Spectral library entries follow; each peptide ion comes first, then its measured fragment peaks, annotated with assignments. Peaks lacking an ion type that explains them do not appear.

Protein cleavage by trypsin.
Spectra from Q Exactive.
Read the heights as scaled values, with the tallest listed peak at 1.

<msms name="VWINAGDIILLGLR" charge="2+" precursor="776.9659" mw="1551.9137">
<masses>158.093 159.092 171.113 175.119 228.135 258.160 286.155 345.225 571.393 684.476 797.561 912.585 969.609 1040.644 1154.689 1155.693 1267.776</masses>
<heights>0.05 0.29 0.05 0.20 0.07 0.45 1.00 0.17 0.06 0.19 0.22 0.08 0.48 0.23 0.35 0.40 0.41</heights>
<ann>"y1-NH3" "imm W" "LG internal" "y1" "IN internal" "a2" "b2" "y3" "y5" "y6" "y7" "y8" "y9" "y10" "y11" "y11+i" "y12"</ann>
</msms>
How sure: confident, 99%

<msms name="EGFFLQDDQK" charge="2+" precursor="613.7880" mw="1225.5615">
<masses>86.097 101.072 102.056 120.081 129.103 130.086 147.113 159.077 169.061 187.072 233.165 242.150 244.093 257.161 258.145 261.160 275.172 316.129 334.139 359.120 390.199 463.198 505.226 616.257 633.285 746.369 893.436</masses>
<heights>0.40 0.04 0.06 1.00 0.11 0.05 0.08 0.02 0.05 0.09 0.04 0.03 0.02 0.03 0.09 0.02 0.09 0.02 0.05 0.01 0.03 0.03 0.05 0.06 0.06 0.13 0.07</heights>
<ann>"imm L/I" "imm Q" "a1" "imm F" "y1-H2O" "y1-NH3" "y1" "a2" "b2-H2O" "b2" "FL-CO internal" "LQ internal" "QD internal" "y2-H2O" "y2-NH3" "FL internal" "y2" "b3-H2O" "b3" "QDD internal" "y3" "b4-H2O" "y4" "y5-NH3" "y5" "y6" "y7"</ann>
</msms>
How sure: confident, 99%

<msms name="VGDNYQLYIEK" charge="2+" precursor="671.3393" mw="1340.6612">
<masses>101.071 102.055 129.102 130.086 136.076 145.061 147.113 157.097 173.056 202.082 230.077 242.150 249.160 258.145 272.124 276.156 277.155 287.099 292.129 369.141 389.240 405.213 450.163 552.303 665.388 776.416 793.444 956.506 1066.518 1070.554 1242.597</masses>
<heights>0.23 0.25 0.79 0.32 1.00 0.08 0.72 0.79 0.07 0.07 0.25 0.07 0.13 0.54 0.21 0.54 0.08 0.10 0.09 0.13 0.42 0.09 0.10 0.62 0.49 0.11 0.31 0.23 0.29 0.21 0.29</heights>
<ann>"imm Q" "imm E" "a2" "y1-NH3" "imm Y" "GD-CO internal" "y1" "b2" "GD internal" "DN-CO internal" "DN internal" "QL internal" "LY-CO internal" "y2-H2O" "b3" "y2" "LY internal" "GDN internal" "YQ internal" "b4-NH3" "y3" "YQL internal" "GDNY internal" "y4" "y5" "y6-NH3" "y6" "y7" "b9" "y8" "y10"</ann>
</msms>
How sure: confident, 99%

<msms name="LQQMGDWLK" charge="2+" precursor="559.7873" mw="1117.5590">
<masses>84.045 84.082 86.097 101.072 104.053 129.102 130.087 147.113 159.092 214.155 225.124 242.150 257.125 260.197 304.096 359.135 370.208 432.155 446.276 472.220 490.177 618.325 749.366 859.413 860.398 877.424 988.456</masses>
<heights>0.05 0.07 1.00 0.07 0.04 0.07 0.06 0.14 0.13 0.02 0.11 0.17 0.01 0.07 0.03 0.03 0.03 0.01 0.07 0.02 0.02 0.08 0.09 0.04 0.10 0.05 0.03</heights>
<ann>"imm Q-NH3" "imm K-NH3" "imm L/I" "imm Q" "imm M" "y1-H2O" "y1-NH3" "y1" "imm W" "a2" "b2-NH3" "b2" "QQ internal" "y2" "MGD internal" "GDW internal" "b3" "QMGD internal" "y3" "GDWL internal" "MGDW internal" "y5" "y6" "y7-H2O" "y7-NH3" "y7" "y8-NH3"</ann>
</msms>
How sure: confident, 99%

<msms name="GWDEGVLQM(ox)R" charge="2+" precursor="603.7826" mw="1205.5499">
<masses>86.097 88.040 101.072 159.092 175.119 216.114 244.108 302.099 322.155 359.135 386.215 450.213 499.300 563.297 598.369 655.390 719.386 784.432 848.430 899.459 963.459</masses>
<heights>0.94 0.08 0.21 0.35 0.18 1.00 0.80 0.22 0.06 0.24 0.17 0.19 0.44 0.41 0.06 0.51 0.39 0.19 0.08 0.64 0.35</heights>
<ann>"imm L/I" "imm D" "imm Q" "imm W" "y1" "a2" "b2" "DEG internal" "y2" "b3" "y3-CH4SO" "y3" "y4-CH4SO" "y4" "y5-CH4SO" "y6-CH4SO" "y6" "y7-CH4SO" "y7" "y8-CH4SO" "y8"</ann>
</msms>
How sure: confident, 99%